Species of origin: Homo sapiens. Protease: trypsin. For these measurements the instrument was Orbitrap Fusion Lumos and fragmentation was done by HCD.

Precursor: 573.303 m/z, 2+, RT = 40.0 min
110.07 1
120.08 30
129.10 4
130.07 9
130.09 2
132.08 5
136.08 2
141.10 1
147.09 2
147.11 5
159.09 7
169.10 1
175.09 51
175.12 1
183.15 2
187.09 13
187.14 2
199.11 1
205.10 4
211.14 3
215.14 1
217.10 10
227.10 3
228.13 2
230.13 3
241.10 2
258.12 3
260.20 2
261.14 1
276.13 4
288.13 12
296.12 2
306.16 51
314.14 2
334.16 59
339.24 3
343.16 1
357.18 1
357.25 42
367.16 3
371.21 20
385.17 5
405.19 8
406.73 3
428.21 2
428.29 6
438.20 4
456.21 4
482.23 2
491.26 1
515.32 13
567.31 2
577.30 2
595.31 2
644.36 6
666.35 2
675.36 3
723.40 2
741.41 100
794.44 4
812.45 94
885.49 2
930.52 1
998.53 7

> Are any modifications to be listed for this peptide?
No modification to report.

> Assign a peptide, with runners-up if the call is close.
* FWAPESAPLK	0.99

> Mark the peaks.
{"741.41": "y7", "812.45": "y8", "334.16": "b2", "306.16": "a2", "357.25": "y3", "120.08": "Imm-F", "371.21": "y7²⁺", "515.32": "y5", "405.19": "b3", "998.53": "y9", "159.09": "Imm-W", "644.36": "y6", "428.29": "y4", "147.11": "y1", "385.17": "internal APES", "129.10": "y1-H2O", "794.44": "y8-H2O", "227.10": "internal PE", "339.24": "y3-H2O", "230.13": "internal WA-CO", "406.73": "y8²⁺", "258.12": "internal WA", "211.14": "internal PL", "595.31": "internal PESAPL", "723.40": "y7-H2O", "183.15": "internal PL-CO", "314.14": "internal PES", "260.20": "y2", "296.12": "internal PES-H2O", "130.09": "y1-NH3", "482.23": "internal PESAP", "169.10": "internal AP", "491.26": "y9-NH3²⁺", "199.11": "internal PE-CO", "141.10": "internal AP-CO"}

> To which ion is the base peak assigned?
The signal at m/z 741.41 is annotated y7: the last 7 residues (PESAPLK), charge 1+.

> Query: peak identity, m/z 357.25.
The peak at m/z 357.25 belongs to y3, i.e. the last 3 residues (PLK), charge 1+.

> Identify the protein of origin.
Cofilin-1 (CFL1, P23528), residues 103 to 112; the same sequence is also encoded elsewhere (other genes: 1).

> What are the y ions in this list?
y1, y2, y3, y4, y5, y6, y7, y8 and y9.